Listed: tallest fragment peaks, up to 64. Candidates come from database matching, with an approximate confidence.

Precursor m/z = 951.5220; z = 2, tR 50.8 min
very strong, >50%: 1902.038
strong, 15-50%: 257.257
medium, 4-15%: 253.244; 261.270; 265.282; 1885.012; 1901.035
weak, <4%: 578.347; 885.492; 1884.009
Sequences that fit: {"[TMTpro]-TTAPGSSATTGTK[TMTpro]N": 0.60}
Observed mass: 1901.029 Da
Identified fragments: 578.347 = b3; 885.492 = b13 2+; 1902.038 = parent

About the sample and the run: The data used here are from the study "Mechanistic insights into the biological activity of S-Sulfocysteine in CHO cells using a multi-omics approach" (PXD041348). The biological material was derived from Cricetulus griseus. Experimental condition: run type: fraction series; strain: CHO-K1 GS; material: cells; extract: tryptic peptides, high pH reversed-phase fraction; fraction: fraction 3. The sample was digested using trypsin. Instrument: timsTOF Pro.